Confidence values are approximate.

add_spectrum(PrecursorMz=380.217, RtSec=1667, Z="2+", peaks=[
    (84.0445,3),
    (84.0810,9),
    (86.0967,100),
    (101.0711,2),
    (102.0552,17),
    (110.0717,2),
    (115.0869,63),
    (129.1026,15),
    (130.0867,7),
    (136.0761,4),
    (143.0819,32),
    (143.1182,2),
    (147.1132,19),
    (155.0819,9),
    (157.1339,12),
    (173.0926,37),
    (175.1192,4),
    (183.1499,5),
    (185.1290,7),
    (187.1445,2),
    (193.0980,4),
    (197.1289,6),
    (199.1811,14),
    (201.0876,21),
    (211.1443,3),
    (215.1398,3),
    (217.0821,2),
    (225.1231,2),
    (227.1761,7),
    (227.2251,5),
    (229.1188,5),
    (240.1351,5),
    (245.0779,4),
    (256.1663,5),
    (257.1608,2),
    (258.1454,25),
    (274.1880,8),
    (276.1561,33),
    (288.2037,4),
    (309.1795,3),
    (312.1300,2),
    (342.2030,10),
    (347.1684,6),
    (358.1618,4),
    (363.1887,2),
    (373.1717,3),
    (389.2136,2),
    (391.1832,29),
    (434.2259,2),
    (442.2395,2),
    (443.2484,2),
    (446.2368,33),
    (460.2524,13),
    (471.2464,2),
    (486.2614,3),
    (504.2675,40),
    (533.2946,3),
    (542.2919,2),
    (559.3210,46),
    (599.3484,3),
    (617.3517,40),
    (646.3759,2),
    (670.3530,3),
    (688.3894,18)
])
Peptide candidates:
- AALLDEK: probable, 95%
- AAIIDEK: outside chance, 5%
Mass alone cannot separate the I and L versions.
Molecular formula: C33H58N8O12
Intensity explained: 68%
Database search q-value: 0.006
Peak assignments (first sequence):
* 147.11 = y1
* 276.16 = y2
* 391.18 = y3
* 504.27 = y4
* 617.35 = y5
* 309.18 = y5^2
* 688.39 = y6
* 143.08 = b2
* 256.17 = b3
* 129.10 = y1-18
* 130.09 = y1-17
* 258.15 = y2-18
* 373.17 = y3-18
* 486.26 = y4-18
* 115.09 = a2
* 157.13 = int. AL-28
* 185.13 = int. AL
* 199.18 = int. LL-28
* 217.08 = int. DE-28
* 227.18 = int. LL
* 229.12 = int. LD
* 245.08 = int. DE
* 342.20 = int. LLD
* 358.16 = int. LDE
* 471.25 = int. LLDE
* 84.04 = imm(E-18)
* 84.08 = imm(K-17)
* 86.10 = imm(L/I)
* 102.06 = imm(E)

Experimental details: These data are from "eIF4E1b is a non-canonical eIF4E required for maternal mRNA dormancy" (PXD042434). Origin (species): Danio rerio. Proteolytic enzyme: trypsin. Fragmentation | HCD.